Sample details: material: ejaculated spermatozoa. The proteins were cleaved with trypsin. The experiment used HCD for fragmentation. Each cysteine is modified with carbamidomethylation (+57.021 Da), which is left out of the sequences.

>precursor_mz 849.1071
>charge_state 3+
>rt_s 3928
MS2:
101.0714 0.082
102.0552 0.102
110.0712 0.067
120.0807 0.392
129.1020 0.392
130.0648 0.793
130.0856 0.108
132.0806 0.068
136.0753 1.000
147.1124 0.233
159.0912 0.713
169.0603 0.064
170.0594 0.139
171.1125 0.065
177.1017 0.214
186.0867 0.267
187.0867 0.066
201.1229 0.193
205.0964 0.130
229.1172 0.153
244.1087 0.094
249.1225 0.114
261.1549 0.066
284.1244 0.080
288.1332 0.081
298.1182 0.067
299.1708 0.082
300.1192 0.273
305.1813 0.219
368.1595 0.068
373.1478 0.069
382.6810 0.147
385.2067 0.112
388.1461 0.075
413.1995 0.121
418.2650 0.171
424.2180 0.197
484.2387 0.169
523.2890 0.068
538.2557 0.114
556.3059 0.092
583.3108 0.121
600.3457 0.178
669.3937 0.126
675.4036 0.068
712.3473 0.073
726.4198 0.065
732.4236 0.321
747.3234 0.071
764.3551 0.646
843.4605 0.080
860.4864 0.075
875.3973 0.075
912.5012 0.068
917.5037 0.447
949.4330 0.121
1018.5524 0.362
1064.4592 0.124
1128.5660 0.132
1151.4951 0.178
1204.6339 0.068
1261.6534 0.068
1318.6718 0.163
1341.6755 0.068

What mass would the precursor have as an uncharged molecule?
Result 2544.299 Da; calc: (m/z − 1.00728) × 3.

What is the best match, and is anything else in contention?
GQIKEIGWTDVGGWTGQGGSILGTK
Certainty: secure, 99%

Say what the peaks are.
101.0714 [imm Q]; 102.0552 [imm E]; 129.1020 [y1-H2O]; 130.0856 [y1-NH3]; 147.1124 [y1]; 159.0912 [imm W]; 169.0603 [b2-NH3]; 186.0867 [b2]; 201.1229 [y4-NH3++]; 299.1708 [b3]; 305.1813 [y3]; 418.2650 [y4]; 556.3059 [b5]; 669.3937 [b6]; 675.4036 [y7]; 726.4198 [b7]; 732.4236 [y8]; 843.4605 [y9-NH3]; 860.4864 [y9]; 912.5012 [b8]; 917.5037 [y10]; 1018.5524 [y11]; 1128.5660 [b10]; 1204.6339 [y12]; 1261.6534 [y13]; 1318.6718 [y14]; 1341.6755 [b13]

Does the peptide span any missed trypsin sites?
n = 1; after K4.

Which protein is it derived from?
ATP-dependent 6-phosphofructokinase, platelet type (PFKP, Q01813), residues 456 to 480.

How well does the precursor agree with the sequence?
Theory gives m/z 849.1064; the error is then +0.9 ppm.

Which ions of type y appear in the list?
y1, y3, y4, y7, y8, y9, y10, y11, y12, y13 and y14.